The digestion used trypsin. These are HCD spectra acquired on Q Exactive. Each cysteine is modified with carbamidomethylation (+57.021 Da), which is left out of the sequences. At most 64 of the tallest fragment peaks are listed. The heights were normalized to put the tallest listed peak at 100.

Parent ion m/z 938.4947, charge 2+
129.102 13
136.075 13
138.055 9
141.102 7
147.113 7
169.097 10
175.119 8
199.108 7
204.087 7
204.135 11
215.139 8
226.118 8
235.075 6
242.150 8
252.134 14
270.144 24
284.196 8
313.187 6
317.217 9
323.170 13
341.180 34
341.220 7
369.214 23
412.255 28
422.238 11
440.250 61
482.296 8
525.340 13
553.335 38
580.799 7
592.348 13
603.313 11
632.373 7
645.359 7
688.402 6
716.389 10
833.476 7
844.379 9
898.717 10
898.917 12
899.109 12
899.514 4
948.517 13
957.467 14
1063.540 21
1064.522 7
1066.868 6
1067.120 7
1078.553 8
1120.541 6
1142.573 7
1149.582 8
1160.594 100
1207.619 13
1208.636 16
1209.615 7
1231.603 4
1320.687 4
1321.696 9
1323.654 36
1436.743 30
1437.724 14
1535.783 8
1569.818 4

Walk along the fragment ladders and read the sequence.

The precursor at m/z 938.4947 with charge 2+ has a neutral mass of 1874.975 Da.

In the y series, reading runs from the C-terminus and begins at water plus a proton (19.018):
y1 147.113: +128.095 = K
y2 204.135: +57.022 = G
y3 317.217: +113.082 = L/I
y5 592.348: +275.131 = perhaps F + Q, or K + M(+15.99) (order unknown)
y7 833.476: +241.128 = perhaps L/I + Q (order unknown)
y8 948.517: +115.041 = D
y9 1063.540: +115.023 = a gap consistent with D
y10 1160.594: +97.054 = P
y11 1323.654: +163.060 = Y
y12 1436.743: +113.089 = L/I
From the last y ion to the intact peptide (MH+): 439.24 = a gap (residues unknown)

The b ladder begins at 1.007 (a proton) and is read from the N-terminus:
b2 169.097: +168.090 = perhaps A + P (order unknown)
b3 270.144: +101.047 = T
b4 341.180: +71.036 = A
b5 440.250: +99.070 = V
b6 553.335: +113.085 = L/I
b7 716.389: +163.054 = Y

Partial sequence: [gap 168.090]TAVLYP[gap 115.023]D[gap 241.128][gap 275.131]LGK. I and L are not distinguished.

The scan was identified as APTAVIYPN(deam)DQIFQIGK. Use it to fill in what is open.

AP weighs 168.090, for the gap of 168.090.
N(deam) weighs 115.027, for the gap of 115.023.
QI weighs 241.143, for the gap of 241.128.
FQ weighs 275.127, for the gap of 275.131.
The peptide's calculated mass is 1874.978 Da.

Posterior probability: 99%
Peak identities:
147.113	y1
204.135	y2
317.217	y3
592.348	y5
833.476	y7
948.517	y8
1063.540	y9
1160.594	y10
580.799	y10++
1323.654	y11
1436.743	y12
169.097	b2
270.144	b3
341.180	b4
440.250	b5
553.335	b6
716.389	b7
129.102	y1-H2O
688.402	y6-NH3
1142.573	y10-H2O
252.134	b3-H2O
323.170	b4-H2O
422.238	b5-H2O
141.102	a2
242.150	a3
313.187	a4
412.255	a5
525.340	a6
199.108	int(PT)
284.196	int(AVI)
369.214	int(PTAV)
482.296	int(PTAVI)
645.359	int(PTAVIY)
136.075	imm(Y)